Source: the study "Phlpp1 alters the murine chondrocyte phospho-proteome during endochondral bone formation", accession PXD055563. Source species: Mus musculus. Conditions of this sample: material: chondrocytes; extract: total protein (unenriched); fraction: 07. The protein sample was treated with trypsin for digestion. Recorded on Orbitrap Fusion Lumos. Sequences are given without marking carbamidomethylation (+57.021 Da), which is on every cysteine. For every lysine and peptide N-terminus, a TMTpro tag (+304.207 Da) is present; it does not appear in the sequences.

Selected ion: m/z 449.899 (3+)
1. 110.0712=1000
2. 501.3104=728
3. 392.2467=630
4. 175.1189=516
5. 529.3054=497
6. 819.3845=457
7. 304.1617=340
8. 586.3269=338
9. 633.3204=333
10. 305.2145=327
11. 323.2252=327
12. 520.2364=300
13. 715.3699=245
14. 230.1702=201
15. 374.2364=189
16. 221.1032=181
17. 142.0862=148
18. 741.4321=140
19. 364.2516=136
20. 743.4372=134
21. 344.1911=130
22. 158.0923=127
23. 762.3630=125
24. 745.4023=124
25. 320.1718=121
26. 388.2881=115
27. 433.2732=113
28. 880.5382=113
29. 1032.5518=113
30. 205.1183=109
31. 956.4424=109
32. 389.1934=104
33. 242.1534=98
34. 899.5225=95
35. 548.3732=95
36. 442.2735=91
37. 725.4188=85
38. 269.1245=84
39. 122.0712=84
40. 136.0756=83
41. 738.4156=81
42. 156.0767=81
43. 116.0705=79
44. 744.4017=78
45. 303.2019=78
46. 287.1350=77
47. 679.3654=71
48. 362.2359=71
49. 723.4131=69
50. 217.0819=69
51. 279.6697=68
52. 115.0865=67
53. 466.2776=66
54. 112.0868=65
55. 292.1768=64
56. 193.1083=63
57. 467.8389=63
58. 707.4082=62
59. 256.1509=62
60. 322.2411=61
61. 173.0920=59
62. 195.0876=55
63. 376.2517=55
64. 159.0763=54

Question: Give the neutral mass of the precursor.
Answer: By the relation M = (m/z − 1.00728) × 3, M is 1346.675 Da.

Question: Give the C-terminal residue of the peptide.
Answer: R (arginine).

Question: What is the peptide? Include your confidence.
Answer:
- SHGELSEER, probability 99%

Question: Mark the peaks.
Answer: 175.12 y1, 304.16 y2, 520.24 y4, 633.32 y5, 762.36 y6, 819.38 y7, 956.44 y8, 392.25 b1, 529.31 b2, 586.33 b3, 715.37 b4, 158.09 y1-NH3, 287.14 y2-NH3, 256.15 b2-H2O 2+, 364.25 a1, 501.31 a2, 195.09 HG internal, 217.08 SE internal, 110.07 imm H, 112.09 imm R-NH3, 305.21 whole tag

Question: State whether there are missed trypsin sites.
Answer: No.

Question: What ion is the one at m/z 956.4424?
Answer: m/z 956.4424 is labelled y8, which refers to the last 8 residues (HGELSEER), charge 1+.